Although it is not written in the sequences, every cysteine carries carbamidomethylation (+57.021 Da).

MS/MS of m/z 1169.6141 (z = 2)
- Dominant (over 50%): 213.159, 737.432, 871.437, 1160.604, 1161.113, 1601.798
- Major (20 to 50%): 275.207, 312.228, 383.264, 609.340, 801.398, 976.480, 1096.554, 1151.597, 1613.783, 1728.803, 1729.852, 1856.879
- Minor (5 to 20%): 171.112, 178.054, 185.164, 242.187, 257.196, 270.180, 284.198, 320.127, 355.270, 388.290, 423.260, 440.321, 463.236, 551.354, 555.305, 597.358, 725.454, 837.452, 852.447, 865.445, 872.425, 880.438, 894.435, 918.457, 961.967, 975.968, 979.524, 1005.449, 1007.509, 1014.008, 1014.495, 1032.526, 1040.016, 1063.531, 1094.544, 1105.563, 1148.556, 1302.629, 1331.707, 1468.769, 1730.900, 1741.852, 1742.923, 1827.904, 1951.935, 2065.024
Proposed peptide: VLVAVDGSEHSHAALDWYLKK, 0.99
PTMs: none; Molecular formula: C107H164N28O31; Bond coverage: 14 of 20; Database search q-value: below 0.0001; From protein: UspA domain-containing protein (NEMVEDRAFT_v1g242155, A7S1B4); Location: 5-25; Neutral mass: 2337.214 Da; Order not fixed by the main ion series: V1-L2, G7-E9, H12-A13, A14-D16
Matched peaks: 275.207 (y2); 388.290 (y3); 551.354 (y4); 737.432 (y5); 1331.707 (y11); 1468.769 (y12); 1741.852 (y15); 871.437 (y15++); 1856.879 (y16); 1014.008 (y18++); 1063.531 (y19++); 213.159 (b2); 312.228 (b3); 383.264 (b4); 597.358 (b6); 1007.509 (b10); 1094.544 (b11); 1302.629 (b13); 1601.798 (b16); 801.398 (b16++); 894.435 (b17++); 975.968 (b18++); 1096.554 (b20++); 257.196 (y2-H2O); 185.164 (a2); 355.270 (a4); 979.524 (a10); 1160.604 (precursor-H2O++); 171.112 (int(VA)); 242.187 (int(LK)); 270.180 (int(VAV)); 284.198 (int(LVA)); 463.236 (int(WYL)); 1161.113 (precursor-H2O++ isotope)

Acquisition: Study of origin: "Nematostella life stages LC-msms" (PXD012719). The specimen is from Nematostella vectensis. Protein cleavage by trypsin. Instrument and fragmentation method: Q Exactive, HCD.